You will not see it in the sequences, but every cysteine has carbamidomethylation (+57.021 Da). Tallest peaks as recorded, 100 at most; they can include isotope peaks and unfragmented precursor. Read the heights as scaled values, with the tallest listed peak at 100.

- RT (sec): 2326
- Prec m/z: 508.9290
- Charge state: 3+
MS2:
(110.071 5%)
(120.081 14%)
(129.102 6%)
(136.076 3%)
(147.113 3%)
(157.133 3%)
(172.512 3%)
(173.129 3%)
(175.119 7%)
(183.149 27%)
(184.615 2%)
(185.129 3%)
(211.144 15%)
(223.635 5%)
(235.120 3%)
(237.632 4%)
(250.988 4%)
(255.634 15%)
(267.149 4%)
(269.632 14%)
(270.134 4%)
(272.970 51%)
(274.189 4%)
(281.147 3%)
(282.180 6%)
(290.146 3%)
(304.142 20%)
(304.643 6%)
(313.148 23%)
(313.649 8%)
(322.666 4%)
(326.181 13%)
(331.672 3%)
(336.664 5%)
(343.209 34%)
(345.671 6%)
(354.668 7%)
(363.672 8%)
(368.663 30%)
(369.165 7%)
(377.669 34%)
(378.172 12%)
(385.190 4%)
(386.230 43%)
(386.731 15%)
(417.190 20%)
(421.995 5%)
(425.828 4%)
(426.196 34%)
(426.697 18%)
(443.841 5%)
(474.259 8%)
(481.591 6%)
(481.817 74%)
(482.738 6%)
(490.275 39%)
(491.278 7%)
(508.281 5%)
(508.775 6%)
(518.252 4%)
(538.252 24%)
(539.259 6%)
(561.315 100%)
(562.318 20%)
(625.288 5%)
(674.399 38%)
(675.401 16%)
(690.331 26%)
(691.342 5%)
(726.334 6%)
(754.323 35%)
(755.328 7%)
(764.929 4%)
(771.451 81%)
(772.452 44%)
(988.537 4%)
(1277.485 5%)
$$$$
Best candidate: M[Oxidation]RPHSEPLAFPAR
Posterior probability: 0.99
Not ruled out: none in contention
Mods: oxidation on M1; Chemical formula: C67H105N21O18S; Precursor error: -1.0 ppm; Explained intensity: 76%; Taxon: Homo sapiens
Peak identities: Imm-H 110.071; Imm-F 120.081; int. LA-CO 157.133; y(1) 175.119; int. PL-CO 183.149; int. LA 185.129; int. PL 211.144; int. PH 235.120; b(4)^2+ 269.632; b(4)^2+ iso1 270.134; int. PLA 282.180; b(2) 304.142; b(5)^2+ 313.148; b(5)^2+ iso1 313.649; y(3)-NH3 326.181; y(3) 343.209; b(6)-H2O^2+ 368.663; b(6)-H2O^2+ iso1 369.165; b(6)^2+ 377.669; b(6)^2+ iso1 378.172; y(7)^2+ 386.230; y(7)^2+ iso1 386.731; b(7)-H2O^2+ 417.190; b(7)^2+ 426.196; b(7)^2+ iso1 426.697; b(4)-CH4SO 474.259; b(8)^2+ 482.738; y(4) 490.275; y(4) iso1 491.278; b(9)^2+ 518.252; b(4) 538.252; b(4) iso1 539.259; y(5) 561.315; y(5) iso1 562.318; b(5) 625.288; y(6) 674.399; y(6) iso1 675.401; b(6)-CH4SO 690.331; a(6) 726.334; b(6) 754.323; b(6) iso1 755.328; y(7) 771.451; y(7) iso1 772.452

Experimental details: Material from Homo sapiens was analysed. Precursors were fragmented using HCD.